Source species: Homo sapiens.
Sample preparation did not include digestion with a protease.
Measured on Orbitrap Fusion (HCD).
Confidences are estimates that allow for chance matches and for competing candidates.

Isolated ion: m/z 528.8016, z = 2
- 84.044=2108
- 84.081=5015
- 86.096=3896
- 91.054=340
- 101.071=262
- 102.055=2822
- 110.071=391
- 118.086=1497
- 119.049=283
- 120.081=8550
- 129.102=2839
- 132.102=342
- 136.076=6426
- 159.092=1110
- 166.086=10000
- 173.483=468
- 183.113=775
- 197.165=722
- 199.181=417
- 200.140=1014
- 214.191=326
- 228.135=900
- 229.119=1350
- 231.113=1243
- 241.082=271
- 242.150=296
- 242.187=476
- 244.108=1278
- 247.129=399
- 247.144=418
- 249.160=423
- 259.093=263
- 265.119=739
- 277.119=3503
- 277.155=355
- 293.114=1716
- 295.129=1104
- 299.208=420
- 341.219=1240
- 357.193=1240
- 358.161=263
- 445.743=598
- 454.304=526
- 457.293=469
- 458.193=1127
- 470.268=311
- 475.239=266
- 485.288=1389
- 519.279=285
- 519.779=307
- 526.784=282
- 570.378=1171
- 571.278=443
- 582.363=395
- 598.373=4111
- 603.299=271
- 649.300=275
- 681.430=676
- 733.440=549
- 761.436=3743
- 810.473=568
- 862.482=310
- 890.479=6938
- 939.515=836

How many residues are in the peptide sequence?
Length: 9 residues.

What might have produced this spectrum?
1. NLLIQVEEV, 99%

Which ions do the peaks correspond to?
immonium E-H2O = 84.044, immonium L/I = 86.096, immonium Q = 101.071, immonium E = 102.055, y1 = 118.086, a2 = 200.140, b2 = 228.135, y2-H2O = 229.119, y2 = 247.129, b3 = 341.219, y3-H2O = 358.161, b4 = 454.304, y4 = 475.239, b5 = 582.363, y5 = 603.299, b6 = 681.430, b7 = 810.473, b8 = 939.515
Probably co-isolated: KLGWIYEF (2+, m/z 528.28): y1 = 166.086, b2 = 242.187, y2 = 295.129, b3 = 299.208, y3 = 458.193, b4 = 485.288, y4 = 571.278, b5 = 598.373, b6 = 761.436, b7 = 890.479